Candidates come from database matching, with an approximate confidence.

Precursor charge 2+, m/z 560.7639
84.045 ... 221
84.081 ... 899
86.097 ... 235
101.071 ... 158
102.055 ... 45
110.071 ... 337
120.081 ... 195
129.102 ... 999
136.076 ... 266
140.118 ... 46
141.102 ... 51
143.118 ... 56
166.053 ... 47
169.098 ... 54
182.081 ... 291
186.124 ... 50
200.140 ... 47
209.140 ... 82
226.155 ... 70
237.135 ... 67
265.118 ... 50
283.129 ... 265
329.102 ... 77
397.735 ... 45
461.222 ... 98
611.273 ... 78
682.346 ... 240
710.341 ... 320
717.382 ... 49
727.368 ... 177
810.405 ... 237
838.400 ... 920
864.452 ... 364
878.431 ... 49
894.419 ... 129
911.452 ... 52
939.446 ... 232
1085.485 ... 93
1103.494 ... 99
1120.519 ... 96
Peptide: HVRDCVQTY
Estimated probability: 99%
Molecular formula: C47H73N15O15S
Theoretical neutral mass: 1119.5131 Da
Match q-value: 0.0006
Protein: Dedicator of cytokinesis protein 8 (DOCK8, Q8NF50)
Species: Homo sapiens
What each peak is: [(84.045, "Imm-Q-NH3"), (101.071, "Imm-Q"), (110.071, "Imm-H"), (136.076, "Imm-Y"), (182.081, "y1"), (209.140, "a2"), (237.135, "b2"), (265.118, "y2-H2O"), (283.129, "y2"), (461.222, "b8-H2O++"), (611.273, "b5"), (682.346, "a6"), (710.341, "b6"), (810.405, "a7"), (838.400, "b7"), (911.452, "a8"), (939.446, "b8"), (1120.519, "p")]

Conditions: Species in the dataset: Homo sapiens and Human immunodeficiency virus 1. The peptides were not produced by a protease digestion step. Mass spectrometer used: Q Exactive HF.